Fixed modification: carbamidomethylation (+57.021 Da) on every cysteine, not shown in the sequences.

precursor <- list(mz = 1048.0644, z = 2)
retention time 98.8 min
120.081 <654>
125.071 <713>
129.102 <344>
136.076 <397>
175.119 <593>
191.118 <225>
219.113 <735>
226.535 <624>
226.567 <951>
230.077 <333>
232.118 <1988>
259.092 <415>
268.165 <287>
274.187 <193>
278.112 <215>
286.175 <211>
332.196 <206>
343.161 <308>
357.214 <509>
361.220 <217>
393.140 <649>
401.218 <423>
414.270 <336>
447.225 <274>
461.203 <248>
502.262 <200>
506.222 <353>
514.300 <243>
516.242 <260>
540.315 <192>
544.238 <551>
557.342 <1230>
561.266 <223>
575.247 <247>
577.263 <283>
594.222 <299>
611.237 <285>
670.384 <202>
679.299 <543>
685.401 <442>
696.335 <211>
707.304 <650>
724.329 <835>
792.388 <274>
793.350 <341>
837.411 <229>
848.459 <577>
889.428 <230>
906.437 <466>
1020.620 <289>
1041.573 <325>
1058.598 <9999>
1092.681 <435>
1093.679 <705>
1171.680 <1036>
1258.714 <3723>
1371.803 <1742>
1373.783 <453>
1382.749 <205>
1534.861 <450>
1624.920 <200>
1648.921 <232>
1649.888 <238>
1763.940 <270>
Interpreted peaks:
ion	m/z
y1 +R	175.119
y2 +V	274.187
y3 +S	361.220
y5 +PV	557.342
y6 +Q	685.401
y7 +Y	848.459
y9 +PI	1058.598
y10 +I	1171.680
y11 +S	1258.714
y12 +I	1371.803
y13 +Y	1534.861
y14 +N	1648.921
y15 +D	1763.940
b2 +FA	219.113
b3 +I	332.196
b4 +D	447.225
b5 +N	561.266
b6 +Y	724.329
b7 +I	837.411
y5-NH3	540.315
y9-NH3	1041.573
b5-NH3	544.238
b6-NH3	707.304
b8-H2O	906.437
a2	191.118
a6	696.335
int(DN)	230.077
int(NY)	278.112
int(IDN)	343.161
int(DNY)	393.140
int(PIYQ)	502.262
int(IDNY)	506.222
immonium F	120.081
immonium Y	136.076
Possible identities:
1. FAIDNYISIPIYQPVSVR, 99%
Molecular formula: C99H151N23O27
Precursor mass error: -0.3 ppm
Share of listed intensity explained: 69%
Backbone bonds with an ion: 14 of 17
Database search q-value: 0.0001
Measured neutral mass: 2094.114 Da
Looks chimeric with: ATIAIATNMIPIVIGAQPGLK, 2+, precursor 1046.61. Ions: b3 286.175, b4 357.214, y4 414.270, y7 670.384, y11 1092.681

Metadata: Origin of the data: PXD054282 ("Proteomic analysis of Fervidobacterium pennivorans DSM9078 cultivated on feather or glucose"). The sample comes from Fervidobacterium pennivorans DSM 9078. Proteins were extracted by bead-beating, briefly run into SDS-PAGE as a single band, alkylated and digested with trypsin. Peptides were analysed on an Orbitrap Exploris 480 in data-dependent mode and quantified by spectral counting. Sample details: strain: DSM 9078; genome: CP003260. Peptides were generated by digestion with trypsin. Mass spectrometer: Orbitrap Exploris 480.